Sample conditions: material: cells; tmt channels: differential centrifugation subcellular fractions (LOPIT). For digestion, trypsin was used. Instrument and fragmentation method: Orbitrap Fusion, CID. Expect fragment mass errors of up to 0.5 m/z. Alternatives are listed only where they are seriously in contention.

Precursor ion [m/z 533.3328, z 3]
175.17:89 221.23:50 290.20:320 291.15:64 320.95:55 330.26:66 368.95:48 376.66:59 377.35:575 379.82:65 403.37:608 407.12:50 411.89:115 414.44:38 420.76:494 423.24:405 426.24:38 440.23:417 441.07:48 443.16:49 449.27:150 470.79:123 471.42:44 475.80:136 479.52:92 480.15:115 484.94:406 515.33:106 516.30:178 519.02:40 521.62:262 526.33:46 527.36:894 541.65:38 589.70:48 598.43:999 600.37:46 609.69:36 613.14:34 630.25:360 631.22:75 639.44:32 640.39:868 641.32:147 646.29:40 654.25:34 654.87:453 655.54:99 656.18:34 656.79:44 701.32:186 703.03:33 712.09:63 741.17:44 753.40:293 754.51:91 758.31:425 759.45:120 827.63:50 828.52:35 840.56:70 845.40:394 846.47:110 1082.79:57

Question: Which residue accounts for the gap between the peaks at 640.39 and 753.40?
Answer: gap=113.01; residue=leucine or isoleucine (L/I); residue mass=113.08

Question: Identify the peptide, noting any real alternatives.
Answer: (tmt)-LALLLSGANILDR [99%]

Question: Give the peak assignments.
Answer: 175.17 -> y1; 290.20 -> y2; 377.35 -> b5^2; 379.82 -> y7^2; 403.37 -> y3; 411.89 -> b6-H2O^2; 420.76 -> b6^2; 423.24 -> y8^2; 440.23 -> b7-H2O^2; 449.27 -> b7^2; 470.79 -> y9-H2O^2; 475.80 -> b8-H2O^2; 480.15 -> y9^2; 484.94 -> b8^2; 516.30 -> y4; 527.36 -> b3; 598.43 -> b10^2; 630.25 -> y5; 631.22 -> y5 iso1; 640.39 -> b4; 641.32 -> b4 iso1; 654.87 -> b11^2; 701.32 -> y6; 753.40 -> b5; 754.51 -> b5 iso1; 758.31 -> y7; 759.45 -> y7 iso1; 840.56 -> b6; 845.40 -> y8; 846.47 -> y8 iso1

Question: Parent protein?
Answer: RRM domain-containing protein (PAPYR_870, A0ABQ8UV02), residues 51 to 63.

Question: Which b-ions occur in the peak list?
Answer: b3, b4, b5, b6, b7, b8, b10 and b11.

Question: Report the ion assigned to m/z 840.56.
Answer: The ion b6 gives the peak at m/z 840.56; it corresponds to the first 6 residues (LALLLS), charge 1+.

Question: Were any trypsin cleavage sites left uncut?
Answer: Missed sites: 0.